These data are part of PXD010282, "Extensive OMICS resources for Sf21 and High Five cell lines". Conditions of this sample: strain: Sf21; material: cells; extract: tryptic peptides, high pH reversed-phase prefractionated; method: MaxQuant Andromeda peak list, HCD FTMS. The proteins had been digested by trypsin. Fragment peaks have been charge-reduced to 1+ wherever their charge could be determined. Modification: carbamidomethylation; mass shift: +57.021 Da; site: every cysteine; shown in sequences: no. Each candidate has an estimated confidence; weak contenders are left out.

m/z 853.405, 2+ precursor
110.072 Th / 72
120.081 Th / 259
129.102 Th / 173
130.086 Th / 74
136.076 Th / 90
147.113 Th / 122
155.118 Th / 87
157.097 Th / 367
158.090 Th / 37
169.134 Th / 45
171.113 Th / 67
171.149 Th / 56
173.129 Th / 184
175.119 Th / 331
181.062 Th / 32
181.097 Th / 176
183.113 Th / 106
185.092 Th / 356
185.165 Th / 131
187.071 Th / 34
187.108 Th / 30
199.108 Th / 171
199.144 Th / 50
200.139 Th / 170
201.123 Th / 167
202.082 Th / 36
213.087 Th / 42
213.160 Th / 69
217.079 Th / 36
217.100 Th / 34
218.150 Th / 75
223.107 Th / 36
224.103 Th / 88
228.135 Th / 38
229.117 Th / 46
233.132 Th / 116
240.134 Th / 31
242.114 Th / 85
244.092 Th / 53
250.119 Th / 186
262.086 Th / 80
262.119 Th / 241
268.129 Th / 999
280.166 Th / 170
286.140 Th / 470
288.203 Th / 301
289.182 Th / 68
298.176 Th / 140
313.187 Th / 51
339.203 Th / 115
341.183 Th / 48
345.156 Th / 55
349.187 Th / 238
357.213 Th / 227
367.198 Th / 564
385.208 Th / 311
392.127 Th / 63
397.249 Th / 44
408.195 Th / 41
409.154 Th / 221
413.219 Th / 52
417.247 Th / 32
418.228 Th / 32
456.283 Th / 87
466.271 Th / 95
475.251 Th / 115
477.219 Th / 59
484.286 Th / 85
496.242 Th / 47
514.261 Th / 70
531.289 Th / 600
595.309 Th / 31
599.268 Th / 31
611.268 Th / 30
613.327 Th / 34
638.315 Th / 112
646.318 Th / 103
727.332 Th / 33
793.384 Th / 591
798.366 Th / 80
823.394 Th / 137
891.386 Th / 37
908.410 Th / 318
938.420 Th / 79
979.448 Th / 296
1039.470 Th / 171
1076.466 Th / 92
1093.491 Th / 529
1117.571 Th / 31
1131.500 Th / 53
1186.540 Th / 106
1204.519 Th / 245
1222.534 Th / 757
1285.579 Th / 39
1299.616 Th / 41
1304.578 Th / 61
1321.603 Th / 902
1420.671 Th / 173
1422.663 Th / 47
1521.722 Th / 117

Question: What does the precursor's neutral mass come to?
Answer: M = (m/z − 1.00728) × 2 = 1704.795 Da.

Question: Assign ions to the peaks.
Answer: 175.119 = y1, 288.203 = y2, 417.247 = y3, 531.289 = y4, 646.318 = y5, 793.384 = y6, 908.410 = y7, 979.448 = y8, 1093.491 = y9, 1222.534 = y10, 1321.603 = y11, 1420.671 = y12, 1521.722 = y13, 185.092 = b2, 286.140 = b3, 385.208 = b4, 158.090 = y1-NH3, 514.261 = y4-NH3, 891.386 = y7-NH3, 1076.466 = y9-NH3, 1204.519 = y10-H2O, 1304.578 = y11-NH3, 268.129 = b3-H2O, 367.198 = b4-H2O, 466.271 = b5-H2O, 595.309 = b6-H2O, 157.097 = a2, 357.213 = a4, 171.113 = int. PT-CO, 171.149 = int. VV-CO, 173.129 = int. TV-CO, 181.097 = int. PT-H2O, 183.113 = int. TV-H2O, 187.071 = int. AD, 199.108 = int. PT, 199.144 = int. VV, 201.123 = int. TV, 229.117 = int. VE, 244.092 = int. EN, 280.166 = int. PTV-H2O, 298.176 = int. PTV, 120.081 = immonium F

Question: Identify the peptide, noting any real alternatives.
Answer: SPTVVENADFDNELR
Probability correct: 99%

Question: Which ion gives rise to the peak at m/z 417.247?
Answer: m/z 417.247 represents y3, namely the last 3 residues (ELR), charge 1+.

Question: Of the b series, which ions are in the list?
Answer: b2, b3 and b4.